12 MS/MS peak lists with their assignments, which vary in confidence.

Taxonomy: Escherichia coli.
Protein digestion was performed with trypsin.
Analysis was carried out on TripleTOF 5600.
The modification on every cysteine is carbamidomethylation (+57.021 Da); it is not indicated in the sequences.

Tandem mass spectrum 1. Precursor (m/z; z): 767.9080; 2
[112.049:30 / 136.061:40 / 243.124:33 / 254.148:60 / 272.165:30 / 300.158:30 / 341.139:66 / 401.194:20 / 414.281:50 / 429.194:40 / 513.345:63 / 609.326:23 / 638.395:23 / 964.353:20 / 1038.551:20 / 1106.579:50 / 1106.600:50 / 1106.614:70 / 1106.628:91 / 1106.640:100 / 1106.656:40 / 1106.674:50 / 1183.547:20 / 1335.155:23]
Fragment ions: y5 513.345 | y11 1106.614 | b3 +EGI 300.158 | b4 +E 429.194 | y12-H2O 2+ 609.326 | a3 272.165 | int PGV 254.148
Candidate: EGIEPDQPGVVGPIK (confidence 60%)

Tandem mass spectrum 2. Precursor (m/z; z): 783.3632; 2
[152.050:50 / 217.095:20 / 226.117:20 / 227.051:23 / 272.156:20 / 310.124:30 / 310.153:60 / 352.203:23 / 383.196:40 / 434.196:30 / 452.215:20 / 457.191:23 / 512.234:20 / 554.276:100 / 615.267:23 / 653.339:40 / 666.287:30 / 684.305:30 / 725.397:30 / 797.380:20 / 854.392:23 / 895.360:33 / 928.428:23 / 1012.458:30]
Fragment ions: y3 +PGH 310.153 | y5 +PF 554.276 | y6 +V 653.339 | b4 383.196 | b9 1012.458 | b5-H2O 452.215 | b8-H2O 895.360
Candidate: (-17.03)-QGITSY(+79.97)SLVPFPGH (confidence 45%); (-17.03)-QGITS(+79.97)YSLVPFPGH (confidence 25%); (-17.03)-QGITSYS(+79.97)LVPFPGH (confidence 15%)
Positional isomers that this scan does not fully resolve.

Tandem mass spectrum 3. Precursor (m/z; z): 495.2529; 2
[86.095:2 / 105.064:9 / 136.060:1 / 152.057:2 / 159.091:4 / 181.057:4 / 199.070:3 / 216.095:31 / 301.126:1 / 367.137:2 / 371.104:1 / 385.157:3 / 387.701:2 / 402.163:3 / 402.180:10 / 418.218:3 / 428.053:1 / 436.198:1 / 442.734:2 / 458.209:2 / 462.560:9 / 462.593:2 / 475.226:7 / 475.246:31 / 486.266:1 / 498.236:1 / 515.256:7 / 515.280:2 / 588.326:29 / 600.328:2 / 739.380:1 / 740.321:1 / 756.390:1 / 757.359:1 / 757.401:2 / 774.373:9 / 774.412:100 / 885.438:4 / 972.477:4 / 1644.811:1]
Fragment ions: y3 +GWR 418.218 | y4 +G 475.246 | y5 +L 588.326 | y6 +W 774.412 | y6 2+ 387.701 | b2 +SQ 216.095 | b3 +W 402.180 | b4 +L 515.256 | y4-NH3 458.209 | y7-NH3 885.438 | b2-NH3 199.070 | b3-NH3 385.157 | b4-NH3 498.236 | L/I immonium 86.095 | W immonium 159.091
Candidate: SQWLGGWR (confidence 99%)
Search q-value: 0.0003

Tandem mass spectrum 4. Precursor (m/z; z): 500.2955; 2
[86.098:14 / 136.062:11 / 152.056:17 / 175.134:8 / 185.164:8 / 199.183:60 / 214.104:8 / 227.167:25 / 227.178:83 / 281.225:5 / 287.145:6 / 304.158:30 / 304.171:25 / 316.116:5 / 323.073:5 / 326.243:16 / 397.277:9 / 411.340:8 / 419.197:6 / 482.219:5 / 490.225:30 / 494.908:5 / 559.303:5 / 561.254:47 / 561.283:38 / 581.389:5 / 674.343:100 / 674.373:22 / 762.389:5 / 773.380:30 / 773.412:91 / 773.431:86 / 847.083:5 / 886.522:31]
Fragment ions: y2 +ER 304.158 | y3 +D 419.197 | y4 +A 490.225 | y5 +A 561.254 | y6 +I 674.343 | y7 +V 773.412 | b2 +IL 227.178 | b3 +V 326.243 | a2 199.183 | int ADE 316.116 | int LVIA 397.277 | L/I immonium 86.098
Candidate: ILVIAADER (confidence 99%)
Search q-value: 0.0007

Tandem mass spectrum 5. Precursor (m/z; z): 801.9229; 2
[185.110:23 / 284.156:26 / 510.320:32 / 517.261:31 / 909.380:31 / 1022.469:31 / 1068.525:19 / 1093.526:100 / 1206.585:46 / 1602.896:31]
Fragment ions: y5 517.261 | y8 +DYN 909.380 | y9 +L 1022.469 | y10 +A 1093.526 | y11 +L 1206.585 | b3 +SPV 284.156 | b5 +LL 510.320
Candidate: SPVLLALDYNPTGDK (confidence 90%)
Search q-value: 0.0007

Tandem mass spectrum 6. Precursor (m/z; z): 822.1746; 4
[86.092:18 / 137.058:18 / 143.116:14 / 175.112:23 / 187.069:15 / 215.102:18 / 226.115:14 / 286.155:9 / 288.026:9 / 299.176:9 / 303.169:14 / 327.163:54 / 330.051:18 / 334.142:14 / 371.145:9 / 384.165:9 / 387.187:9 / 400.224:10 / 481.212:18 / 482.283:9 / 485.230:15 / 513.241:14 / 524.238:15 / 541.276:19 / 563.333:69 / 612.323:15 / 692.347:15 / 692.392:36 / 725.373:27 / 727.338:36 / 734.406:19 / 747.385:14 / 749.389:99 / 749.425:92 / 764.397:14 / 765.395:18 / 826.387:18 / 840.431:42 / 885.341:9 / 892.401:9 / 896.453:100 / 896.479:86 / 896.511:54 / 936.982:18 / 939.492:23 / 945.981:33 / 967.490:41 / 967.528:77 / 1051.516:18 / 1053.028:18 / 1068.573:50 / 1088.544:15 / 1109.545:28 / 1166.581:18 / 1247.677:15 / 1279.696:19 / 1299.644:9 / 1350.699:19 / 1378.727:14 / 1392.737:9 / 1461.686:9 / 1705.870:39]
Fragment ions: y4 563.333 | y6 +GE 749.389 | y7 +F 896.453 | y8 +A 967.490 | b2 +VD 215.102 | b7 727.338 | b8 +V 826.387 | b9 +I 939.492 | b20 2+ 1053.028 | b21 2+ +L 1109.545 | y2-NH3 286.155 | y9-NH3 1051.516 | y13-H2O 2+ 725.373 | b5-NH3 524.238 | int PQT 327.163 | int TGEV 387.187
Candidate: VDPQTGEVIDQGTLDHLTGQLTAFGEFIQR (confidence 90%)
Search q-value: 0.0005

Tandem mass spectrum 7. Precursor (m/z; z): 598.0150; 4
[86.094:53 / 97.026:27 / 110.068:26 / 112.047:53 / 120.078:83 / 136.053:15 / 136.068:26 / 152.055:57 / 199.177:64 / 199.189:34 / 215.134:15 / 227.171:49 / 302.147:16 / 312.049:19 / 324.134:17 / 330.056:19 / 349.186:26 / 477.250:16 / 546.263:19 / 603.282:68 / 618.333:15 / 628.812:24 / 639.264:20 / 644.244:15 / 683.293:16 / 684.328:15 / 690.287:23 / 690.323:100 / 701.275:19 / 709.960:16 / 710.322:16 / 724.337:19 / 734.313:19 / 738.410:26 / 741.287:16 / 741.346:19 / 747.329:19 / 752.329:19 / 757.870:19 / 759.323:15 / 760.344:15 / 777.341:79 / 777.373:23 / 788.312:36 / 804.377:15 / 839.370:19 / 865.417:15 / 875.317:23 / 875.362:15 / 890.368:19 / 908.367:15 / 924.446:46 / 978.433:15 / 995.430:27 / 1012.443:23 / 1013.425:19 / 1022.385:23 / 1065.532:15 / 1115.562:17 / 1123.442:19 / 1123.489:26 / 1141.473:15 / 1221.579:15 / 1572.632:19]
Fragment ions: y3 +SSR 349.186 | y4 +Q 477.250 | y5 +S(+79.97) 644.244 | y6 +G 701.275 | y7 +S 788.312 | y8 +S 875.317 | y9 +F 1022.385 | y21 3+ 759.323 | b8 865.417 | b10 +LS 1065.532 | b13 2+ +SSQ 684.328 | b14 2+ +F 757.870 | y5-H3PO4 546.263 | y6-H3PO4 603.282 | y6-H3PO4 2+ 302.147 | y7-H3PO4 690.323 | y8-H3PO4 777.341 | b7-H2O 710.322 | b12-H2O 1221.579 | b19-NH3 2+ 1012.443 | a2 199.177 | int DAH 324.134 | L/I immonium 86.094 | F immonium 120.078
Candidate: LLEGEDAHLSSSQFSSGS(+79.97)QSSR (confidence 90%)
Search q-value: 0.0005

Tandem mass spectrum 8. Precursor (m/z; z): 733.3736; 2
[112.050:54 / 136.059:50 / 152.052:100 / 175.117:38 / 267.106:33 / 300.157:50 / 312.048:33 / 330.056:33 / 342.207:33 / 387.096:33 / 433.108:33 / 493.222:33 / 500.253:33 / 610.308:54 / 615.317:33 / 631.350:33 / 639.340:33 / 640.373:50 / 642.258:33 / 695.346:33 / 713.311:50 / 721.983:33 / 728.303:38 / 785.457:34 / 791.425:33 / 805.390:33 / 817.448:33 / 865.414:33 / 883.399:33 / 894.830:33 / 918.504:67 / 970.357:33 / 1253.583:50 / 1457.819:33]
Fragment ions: y1 +R 175.117 | y6 642.258 | y7 +A 713.311 | y9 +GI 883.399 | y12 +ELQ 1253.583 | b3 +VIE 342.207 | b6 +LQG 640.373 | y7-H3PO4 615.317
Candidate: VIELQGIAGTS(+79.97)AAR (confidence 60%); VIELQGIAGT(+79.97)SAAR (confidence 35%)
Positional isomers that this scan does not fully resolve.

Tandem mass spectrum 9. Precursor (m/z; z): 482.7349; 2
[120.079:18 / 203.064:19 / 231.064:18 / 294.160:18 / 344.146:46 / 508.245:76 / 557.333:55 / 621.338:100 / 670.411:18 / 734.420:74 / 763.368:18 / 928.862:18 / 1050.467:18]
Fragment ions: y4 508.245 | y5 +I 621.338 | y6 +I 734.420 | b2 +DD 231.064 | b3 +I 344.146 | y5-CH4SO 557.333 | a2 203.064
Candidate: DDIIDVM(+15.99)K (confidence 90%)
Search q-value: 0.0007

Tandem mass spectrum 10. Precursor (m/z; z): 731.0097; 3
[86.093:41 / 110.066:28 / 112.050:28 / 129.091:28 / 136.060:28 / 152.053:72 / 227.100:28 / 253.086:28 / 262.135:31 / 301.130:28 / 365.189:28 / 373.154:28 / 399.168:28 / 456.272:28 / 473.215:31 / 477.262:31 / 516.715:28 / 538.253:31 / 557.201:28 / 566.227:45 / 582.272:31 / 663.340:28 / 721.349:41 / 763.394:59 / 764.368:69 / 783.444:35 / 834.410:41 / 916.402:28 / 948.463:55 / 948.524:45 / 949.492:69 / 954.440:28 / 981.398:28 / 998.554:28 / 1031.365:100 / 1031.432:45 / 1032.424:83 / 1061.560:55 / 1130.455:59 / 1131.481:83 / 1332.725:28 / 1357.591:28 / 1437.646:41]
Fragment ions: y2 +DK 262.135 | y7 763.394 | y8 +A 834.410 | y9 +N 948.463 | y10 +I 1061.560 | b10 1130.455 | b12 +IN 1357.591
Candidate: CGHDLFDGEVINATGETLDK (confidence 90%)
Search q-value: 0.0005

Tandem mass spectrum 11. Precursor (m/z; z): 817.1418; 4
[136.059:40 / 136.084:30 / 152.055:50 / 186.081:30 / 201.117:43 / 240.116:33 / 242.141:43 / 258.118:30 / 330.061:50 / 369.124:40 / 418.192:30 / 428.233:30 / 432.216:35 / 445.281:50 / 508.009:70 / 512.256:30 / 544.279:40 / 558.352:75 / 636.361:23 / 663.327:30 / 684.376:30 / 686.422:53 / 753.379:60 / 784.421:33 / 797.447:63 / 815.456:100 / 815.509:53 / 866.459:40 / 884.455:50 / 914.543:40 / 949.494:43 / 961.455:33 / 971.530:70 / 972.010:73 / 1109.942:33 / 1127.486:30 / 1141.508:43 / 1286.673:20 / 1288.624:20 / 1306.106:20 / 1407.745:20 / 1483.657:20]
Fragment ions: y4 445.281 | y5 +I 558.352 | y6 +Q 686.422 | y7 +E 815.456 | y8 +V 914.543 | y7-H2O 797.447 | b7-H3PO4 753.379 | b8-H3PO4 866.459
Candidate: IHGVNYS(+79.97)ISSACATSAHCIGNAVEQIQLGK (confidence 15%); IHGVNYSISS(+79.97)ACATSAHCIGNAVEQIQLGK (confidence 15%); IHGVNYSISSACATS(+79.97)AHCIGNAVEQIQLGK (confidence 10%); IHGVNYSISSACAT(+79.97)SAHCIGNAVEQIQLGK (confidence 10%)
Positional isomers that this scan does not fully resolve.

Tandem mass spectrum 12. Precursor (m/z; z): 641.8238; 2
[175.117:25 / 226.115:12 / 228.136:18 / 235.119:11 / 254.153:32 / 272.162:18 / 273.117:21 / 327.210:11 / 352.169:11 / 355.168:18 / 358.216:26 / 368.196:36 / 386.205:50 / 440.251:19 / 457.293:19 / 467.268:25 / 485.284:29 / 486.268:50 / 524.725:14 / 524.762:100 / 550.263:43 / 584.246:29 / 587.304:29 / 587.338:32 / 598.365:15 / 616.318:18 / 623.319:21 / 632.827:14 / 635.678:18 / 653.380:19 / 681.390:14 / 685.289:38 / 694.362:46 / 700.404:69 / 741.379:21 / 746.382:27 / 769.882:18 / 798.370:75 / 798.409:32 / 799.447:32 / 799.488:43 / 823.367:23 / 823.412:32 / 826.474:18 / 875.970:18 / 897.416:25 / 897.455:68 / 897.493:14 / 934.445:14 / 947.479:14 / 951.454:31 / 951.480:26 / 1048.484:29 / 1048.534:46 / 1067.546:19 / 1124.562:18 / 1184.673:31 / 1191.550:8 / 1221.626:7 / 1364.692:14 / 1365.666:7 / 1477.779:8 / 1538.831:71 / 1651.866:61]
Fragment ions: y6 584.246 | y7 +T 685.289 | y8 +L 798.370 | y9 +V 897.455 | y11 +GI 1067.546 | y12 +G 1124.562 | b4 273.117 | b5 +I 386.205 | b7 +VL 598.365 | y3-NH3 272.162 | y6-H3PO4 486.268 | y7-H3PO4 587.304 | y8-H3PO4 700.404 | y11-H3PO4 2+ 485.284 | b5-H2O 368.196 | b6-H2O 467.268 | b8-H2O 681.390 | prec-H2O 2+ 632.827
Candidate: SAGGIVLTGS(+79.97)AAAK (confidence 99%)
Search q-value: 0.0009